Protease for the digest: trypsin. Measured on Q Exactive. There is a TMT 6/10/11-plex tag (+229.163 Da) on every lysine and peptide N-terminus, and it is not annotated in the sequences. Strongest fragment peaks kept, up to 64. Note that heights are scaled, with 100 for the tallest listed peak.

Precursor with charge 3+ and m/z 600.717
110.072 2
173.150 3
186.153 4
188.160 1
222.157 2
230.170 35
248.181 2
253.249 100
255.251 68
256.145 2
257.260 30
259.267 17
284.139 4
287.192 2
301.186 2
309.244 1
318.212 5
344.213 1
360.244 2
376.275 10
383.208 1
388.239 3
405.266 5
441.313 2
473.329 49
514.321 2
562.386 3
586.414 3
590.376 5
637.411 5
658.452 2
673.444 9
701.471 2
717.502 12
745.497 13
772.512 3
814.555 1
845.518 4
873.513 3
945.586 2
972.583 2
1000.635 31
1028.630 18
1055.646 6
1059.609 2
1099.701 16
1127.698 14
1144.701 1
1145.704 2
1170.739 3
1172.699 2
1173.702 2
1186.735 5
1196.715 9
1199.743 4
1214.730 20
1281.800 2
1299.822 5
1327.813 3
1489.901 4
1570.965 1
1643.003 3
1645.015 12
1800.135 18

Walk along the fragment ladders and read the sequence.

Precursor m/z 600.717, charge 3+, neutral mass 1799.129 Da.

We read the y series from the C-terminus, starting from water plus a proton (19.018):
y1 376.275: +357.257 = K(+229.16)
y2 473.329: +97.054 = P
y3 586.414: +113.085 = L/I
y4 673.444: +87.030 = S
y5 772.512: +99.068 = V
y7 1055.646: +283.134 = a gap that may be P + W (this step gives no order)
Last y -> MH+ (whole peptide): 744.49 = residues left unassigned

b ions: N-terminus first, starting mass one proton (1.007):
b1 287.192: +286.185 = G with the terminal +229.16
b2 388.239: +101.047 = T
b3 745.497: +357.258 = K(+229.16)
b5 1028.630: +283.133 = a gap that may be P + W (this step gives no order)
b6 1127.698: +99.068 = V
b7 1214.730: +87.032 = S
b8 1327.813: +113.083 = L/I
From: last b ion; to: whole peptide (MH+ - H2O); difference: 454.31 = a gap that may be K(+229.16) + P (this step gives no order)

Result: GTK[283.133]VSLPK, incomplete where a mass is shown. L is written for L/I.

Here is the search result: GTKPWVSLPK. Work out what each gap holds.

283.133 Da is PW, whose residues add up to 283.132.
Its calculated mass is 1799.128 Da, and the precursor gives 1799.129.

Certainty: almost certain
Matched peaks: 376.28 y1; 473.33 y2; 586.41 y3; 673.44 y4; 772.51 y5; 1055.65 y7; 287.19 b1; 388.24 b2; 745.50 b3; 1028.63 b5; 1127.70 b6; 1214.73 b7; 1327.81 b8; 1196.72 b7-H2O; 360.24 a2; 717.50 a3; 1000.64 a5; 1099.70 a6; 1186.74 a7; 1299.82 a8; 1800.14 precursor; 383.21 internal PWV; 230.17 whole tag